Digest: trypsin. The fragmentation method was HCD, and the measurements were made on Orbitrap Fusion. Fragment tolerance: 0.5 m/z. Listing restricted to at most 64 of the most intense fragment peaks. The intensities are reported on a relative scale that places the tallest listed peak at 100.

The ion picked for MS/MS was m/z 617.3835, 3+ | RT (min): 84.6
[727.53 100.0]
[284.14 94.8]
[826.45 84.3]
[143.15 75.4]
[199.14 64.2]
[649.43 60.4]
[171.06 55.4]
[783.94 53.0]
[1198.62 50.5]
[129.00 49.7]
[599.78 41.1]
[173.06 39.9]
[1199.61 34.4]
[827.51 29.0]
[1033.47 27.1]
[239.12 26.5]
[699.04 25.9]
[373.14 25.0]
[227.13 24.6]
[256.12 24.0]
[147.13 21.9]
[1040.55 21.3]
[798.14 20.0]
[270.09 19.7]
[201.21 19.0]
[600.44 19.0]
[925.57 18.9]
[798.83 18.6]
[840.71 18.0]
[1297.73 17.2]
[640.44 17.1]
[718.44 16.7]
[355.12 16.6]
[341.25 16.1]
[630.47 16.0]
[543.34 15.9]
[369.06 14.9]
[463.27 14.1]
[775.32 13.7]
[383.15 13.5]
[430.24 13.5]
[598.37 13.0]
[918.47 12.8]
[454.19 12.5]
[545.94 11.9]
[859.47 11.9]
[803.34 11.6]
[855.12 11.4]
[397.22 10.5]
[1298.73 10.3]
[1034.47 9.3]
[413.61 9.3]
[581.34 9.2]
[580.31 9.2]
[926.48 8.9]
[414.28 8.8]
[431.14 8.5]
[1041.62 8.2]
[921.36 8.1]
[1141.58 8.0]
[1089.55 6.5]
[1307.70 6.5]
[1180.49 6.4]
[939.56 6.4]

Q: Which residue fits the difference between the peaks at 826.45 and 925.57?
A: That is a gap of 99.12, so it matches valine (V) (residue mass 99.07).

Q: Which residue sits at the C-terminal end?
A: K (lysine).

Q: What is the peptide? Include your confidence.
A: GILLGVVGTDVPVKELLK
Confidence: 99%
Close rivals: none

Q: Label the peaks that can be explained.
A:
mz,ion
129.00,y1-18
143.15,a2
147.13,y1
171.06,b2
199.14,b4^2+
256.12,a3
284.14,b3
355.12,y3-18 or b8^2+
373.14,y3
397.22,b4
454.19,b5
463.27,b10^2+ or y8^2+
598.37,y17^3+
599.78,y11^2+
630.47,y5
640.44,y12-18^2+
649.43,y12^2+
699.04,y13^2+
718.44,y14-18^2+
727.53,y14^2+
783.94,y15^2+
826.45,y7
827.51,y7 isotope
840.71,y16^2+
925.57,y8
926.48,y8 isotope
1040.55,y9
1041.62,y9 isotope
1141.58,y10
1180.49,y11-18
1198.62,y11
1199.61,y11 isotope
1297.73,y12
1298.73,y12 isotope